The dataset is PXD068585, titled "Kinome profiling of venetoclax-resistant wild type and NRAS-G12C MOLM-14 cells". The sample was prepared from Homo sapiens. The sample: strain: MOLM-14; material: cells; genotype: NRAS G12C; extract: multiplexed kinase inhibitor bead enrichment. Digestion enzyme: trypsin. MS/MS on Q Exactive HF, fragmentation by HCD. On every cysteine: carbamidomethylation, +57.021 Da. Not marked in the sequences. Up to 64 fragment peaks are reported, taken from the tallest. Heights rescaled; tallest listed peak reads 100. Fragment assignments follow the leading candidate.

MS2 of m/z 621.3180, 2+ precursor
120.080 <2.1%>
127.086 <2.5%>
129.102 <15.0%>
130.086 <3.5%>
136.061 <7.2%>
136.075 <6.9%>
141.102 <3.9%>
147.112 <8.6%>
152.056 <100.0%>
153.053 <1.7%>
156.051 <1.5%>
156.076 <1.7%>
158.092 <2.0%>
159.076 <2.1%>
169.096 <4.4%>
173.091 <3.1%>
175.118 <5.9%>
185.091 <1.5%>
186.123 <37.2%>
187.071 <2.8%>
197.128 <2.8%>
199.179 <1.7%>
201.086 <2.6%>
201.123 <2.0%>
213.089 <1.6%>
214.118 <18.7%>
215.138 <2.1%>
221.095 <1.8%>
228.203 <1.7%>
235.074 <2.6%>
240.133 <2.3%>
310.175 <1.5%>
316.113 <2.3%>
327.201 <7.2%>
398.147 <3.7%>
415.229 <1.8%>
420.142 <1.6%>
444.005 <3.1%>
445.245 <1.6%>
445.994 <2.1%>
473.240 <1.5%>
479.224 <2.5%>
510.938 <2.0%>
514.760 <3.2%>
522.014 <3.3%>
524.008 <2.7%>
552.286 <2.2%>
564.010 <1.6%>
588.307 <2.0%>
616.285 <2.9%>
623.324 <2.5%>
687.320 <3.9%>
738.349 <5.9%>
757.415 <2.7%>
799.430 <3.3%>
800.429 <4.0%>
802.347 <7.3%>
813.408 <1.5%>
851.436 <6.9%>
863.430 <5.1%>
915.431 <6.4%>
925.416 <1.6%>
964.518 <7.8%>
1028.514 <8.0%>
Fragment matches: 147.112 [y(1) +K] | 479.224 [y(4) +M(ox)NA] | 616.285 [y(5) +H] | 687.320 [y(6) +A] | 802.347 [y(7) +D] | 915.431 [y(8) +L] | 1028.514 [y(9) +L] | 514.760 [y(9)++] | 214.118 [b(2) +NV] | 327.201 [b(3) +L] | 129.102 [y(1)-H2O] | 130.086 [y(1)-NH3] | 201.123 [y(2)-NH3] | 415.229 [y(4)-CH4SO] | 552.286 [y(5)-CH4SO] | 623.324 [y(6)-CH4SO] | 738.349 [y(7)-CH4SO] | 851.436 [y(8)-CH4SO] | 964.518 [y(9)-CH4SO] | 310.175 [b(3)-NH3] | 186.123 [a(2)]
Peptide call: NVLLDAHM(ox)NAK [99%]
Elemental formula: C52H88N16O17S; Error: -1.6 ppm; Bond coverage: 7 of 10; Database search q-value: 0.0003; Peptide ends: one end was not made by the enzyme; Residues whose order the peaks leave open: N1-V2, M8-A10